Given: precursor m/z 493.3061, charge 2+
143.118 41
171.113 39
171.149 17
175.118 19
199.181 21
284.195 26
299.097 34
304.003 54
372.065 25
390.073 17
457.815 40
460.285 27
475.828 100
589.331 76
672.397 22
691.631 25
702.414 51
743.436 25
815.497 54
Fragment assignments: y1 = 175.118; y4 = 460.285; y5 = 589.331; y6 = 702.414; y7 = 815.497; b2 = 171.113; b3 = 284.195; a2 = 143.118
Peptide: AVLLETLAR
ID confidence: high
Modifications: none
Formula: C44H80N12O13
Precursor mass error: +0.9 ppm
Explained intensity: 47%
Organism: Danio rerio
Observed mass: 984.598 Da
Residues whose order the peaks leave open: A1-V2, T6-A8

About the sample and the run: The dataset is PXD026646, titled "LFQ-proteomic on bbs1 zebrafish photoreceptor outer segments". Taxonomy: Danio rerio. Sample details: material: photoreceptor outer segments (retina); genotype: bbs1 knockout; time: adult, 5 months; extract: sucrose gradient enriched outer segments. Digestion of the proteins employed trypsin. Setup: Q Exactive HF, HCD.